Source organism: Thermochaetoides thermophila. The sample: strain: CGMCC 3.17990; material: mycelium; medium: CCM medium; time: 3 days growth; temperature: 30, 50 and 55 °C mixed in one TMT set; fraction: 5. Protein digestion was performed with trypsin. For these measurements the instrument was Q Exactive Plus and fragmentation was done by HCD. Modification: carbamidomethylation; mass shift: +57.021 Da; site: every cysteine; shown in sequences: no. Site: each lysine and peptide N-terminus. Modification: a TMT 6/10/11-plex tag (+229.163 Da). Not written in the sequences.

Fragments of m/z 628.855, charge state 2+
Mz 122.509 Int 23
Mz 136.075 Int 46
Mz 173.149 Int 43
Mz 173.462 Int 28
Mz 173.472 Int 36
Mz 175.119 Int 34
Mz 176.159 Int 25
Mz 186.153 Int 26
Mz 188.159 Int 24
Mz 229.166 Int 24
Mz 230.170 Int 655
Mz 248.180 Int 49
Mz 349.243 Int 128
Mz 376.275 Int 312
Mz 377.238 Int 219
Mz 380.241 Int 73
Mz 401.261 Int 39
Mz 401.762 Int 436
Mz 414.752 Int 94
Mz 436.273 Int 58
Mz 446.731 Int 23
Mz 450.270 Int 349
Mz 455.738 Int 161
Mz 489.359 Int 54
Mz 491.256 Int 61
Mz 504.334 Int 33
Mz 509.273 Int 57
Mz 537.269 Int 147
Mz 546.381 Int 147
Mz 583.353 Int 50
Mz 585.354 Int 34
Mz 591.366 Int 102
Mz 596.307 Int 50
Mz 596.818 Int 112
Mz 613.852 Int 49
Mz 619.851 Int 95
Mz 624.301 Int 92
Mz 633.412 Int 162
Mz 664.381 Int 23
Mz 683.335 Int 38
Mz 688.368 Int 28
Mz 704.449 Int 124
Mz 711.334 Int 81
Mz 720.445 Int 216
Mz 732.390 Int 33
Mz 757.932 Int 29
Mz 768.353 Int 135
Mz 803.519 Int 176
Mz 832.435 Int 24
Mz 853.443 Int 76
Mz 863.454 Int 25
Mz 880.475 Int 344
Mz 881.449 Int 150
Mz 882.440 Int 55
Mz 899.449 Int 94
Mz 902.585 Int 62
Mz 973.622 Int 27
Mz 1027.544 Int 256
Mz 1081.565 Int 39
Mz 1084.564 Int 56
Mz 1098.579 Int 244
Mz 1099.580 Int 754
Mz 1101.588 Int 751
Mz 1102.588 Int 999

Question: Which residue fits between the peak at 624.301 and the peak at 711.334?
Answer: They sit 87.033 apart, and that matches serine (S) (residue mass 87.032).

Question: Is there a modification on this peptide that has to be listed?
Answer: Modifications to report: none.

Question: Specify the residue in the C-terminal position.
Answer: Lysine, written K.

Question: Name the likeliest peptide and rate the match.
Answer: FCSSGLK (99%)

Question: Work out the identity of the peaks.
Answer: {"y1": 376.275, "y2": 489.359, "y3": 546.381, "y4": 633.412, "y5": 720.445, "y6": 880.475, "b1": 377.238, "b2": 537.269, "b3": 624.301, "b4": 711.334, "b5": 768.353, "y6-NH3": 863.454, "a1": 349.243, "a2": 509.273, "a3": 596.307, "a4": 683.335, "p-H2O^2+": 619.851, "whole tag": 230.170}

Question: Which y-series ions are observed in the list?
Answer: y1, y2, y3, y4, y5 and y6.

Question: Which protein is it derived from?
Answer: 3-ketoacyl-CoA thiolase-like protein (CTHT_0064710, G0SG18, Chaetomium thermophilum), residues 113 to 119.